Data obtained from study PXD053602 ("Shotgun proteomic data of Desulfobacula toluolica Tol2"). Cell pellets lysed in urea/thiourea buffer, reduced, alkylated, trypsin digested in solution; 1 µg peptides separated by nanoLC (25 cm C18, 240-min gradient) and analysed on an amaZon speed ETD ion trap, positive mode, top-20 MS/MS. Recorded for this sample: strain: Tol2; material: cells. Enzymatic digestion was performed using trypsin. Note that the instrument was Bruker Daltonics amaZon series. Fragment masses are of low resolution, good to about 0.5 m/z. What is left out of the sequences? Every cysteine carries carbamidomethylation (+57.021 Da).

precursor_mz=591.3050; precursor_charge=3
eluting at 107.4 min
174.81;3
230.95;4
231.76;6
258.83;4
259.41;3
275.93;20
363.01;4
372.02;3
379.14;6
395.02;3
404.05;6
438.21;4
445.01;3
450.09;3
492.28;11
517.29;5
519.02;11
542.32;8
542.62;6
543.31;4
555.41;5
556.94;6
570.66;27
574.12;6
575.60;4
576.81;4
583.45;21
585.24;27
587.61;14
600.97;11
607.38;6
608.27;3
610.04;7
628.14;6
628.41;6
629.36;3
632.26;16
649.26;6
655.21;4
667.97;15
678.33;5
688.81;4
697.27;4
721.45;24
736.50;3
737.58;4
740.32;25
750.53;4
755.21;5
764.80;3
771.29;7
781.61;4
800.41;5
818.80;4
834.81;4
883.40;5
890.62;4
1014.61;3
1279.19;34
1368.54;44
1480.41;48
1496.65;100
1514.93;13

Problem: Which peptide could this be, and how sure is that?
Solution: FKQIDKEFEDIFGR (99%)

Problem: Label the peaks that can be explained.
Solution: b2 = 275.93 | y3 = 379.14 | b3 = 404.05 | y4 = 492.28 | b4 = 517.29 | b8^2 = 519.02 | y9^2 = 570.66 | b9^2 = 583.45 | precursor-H2O^3 = 585.24 | y5 = 607.38 | y10^2 = 628.41 | b5 = 632.26 | b11^2 = 697.27 | y12-NH3^2 or y12-H2O^2 = 740.32 | y7 = 883.40 | y11 = 1368.54 | y12 = 1496.65

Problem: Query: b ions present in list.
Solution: b2, b3, b4, b5, b8, b9 and b11.

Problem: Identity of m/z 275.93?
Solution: m/z 275.93 represents b2, namely the first 2 residues (FK), charge 1+.

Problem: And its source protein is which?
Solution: PadG1: phenylglyoxylate:acceptor oxidoreductase, subunit G (padG1, K0NCJ4), residues 240 to 253.